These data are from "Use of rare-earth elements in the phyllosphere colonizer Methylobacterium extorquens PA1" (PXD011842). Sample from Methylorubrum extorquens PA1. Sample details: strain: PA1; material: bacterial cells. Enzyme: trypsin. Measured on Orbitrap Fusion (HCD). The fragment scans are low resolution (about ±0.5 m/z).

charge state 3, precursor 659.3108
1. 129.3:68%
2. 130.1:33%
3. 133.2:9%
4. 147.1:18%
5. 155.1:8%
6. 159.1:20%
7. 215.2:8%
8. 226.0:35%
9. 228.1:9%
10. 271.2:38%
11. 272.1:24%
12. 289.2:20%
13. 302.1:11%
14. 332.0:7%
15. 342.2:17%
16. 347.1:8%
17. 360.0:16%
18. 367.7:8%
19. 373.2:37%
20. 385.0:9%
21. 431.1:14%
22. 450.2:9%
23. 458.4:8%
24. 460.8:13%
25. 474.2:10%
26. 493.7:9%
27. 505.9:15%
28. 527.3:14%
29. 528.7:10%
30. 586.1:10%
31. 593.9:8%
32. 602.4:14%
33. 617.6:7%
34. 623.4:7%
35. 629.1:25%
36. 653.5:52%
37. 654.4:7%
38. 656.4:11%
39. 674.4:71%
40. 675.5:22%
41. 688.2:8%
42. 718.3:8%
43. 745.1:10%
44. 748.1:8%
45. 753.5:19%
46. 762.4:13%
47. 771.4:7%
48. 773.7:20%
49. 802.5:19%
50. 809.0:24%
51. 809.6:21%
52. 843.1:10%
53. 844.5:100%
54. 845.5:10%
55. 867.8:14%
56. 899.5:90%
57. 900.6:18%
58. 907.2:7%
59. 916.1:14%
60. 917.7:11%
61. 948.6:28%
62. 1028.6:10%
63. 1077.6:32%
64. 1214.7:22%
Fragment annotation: y1-H2O at 129.3 | y1 at 147.1 | imm(W) at 159.1 | b2-H2O at 271.2 | b2 at 289.2 | b3-H2O at 342.2 | y3 at 373.2 | y8++ at 450.2 | y9-H2O++ at 505.9 | b6 at 602.4 | p-H2O+++ at 653.5 | y6-H2O at 656.4 | y6 at 674.4 | y6 isotope at 675.5 | y11++ at 688.2 | y12++ at 745.1 | b7 at 762.4 | y13++ at 773.7 | y7 or b14++ at 802.5 | y14++ at 809.0 | y15++ at 844.5 | y8 at 899.5 | y8 isotope at 900.6 | y9 at 1028.6 | b9 at 1077.6 | y10 at 1214.7
Interpretation: C[Carbamidomethyl]KAAGNC[Carbamidomethyl]WEPKPGFPEK
Confidence in the match: 0.99
Not ruled out: -
Modifications: carbamidomethylation on C1 and carbamidomethylation on C7 | Molecular formula: C87H130N24O25S2 | Calculated monoisotopic mass: 1974.9080 Da | Error: +1.3 ppm | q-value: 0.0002 | Stretches of unproven order: C1-K2, P10-K11, P12-F14, P15-E16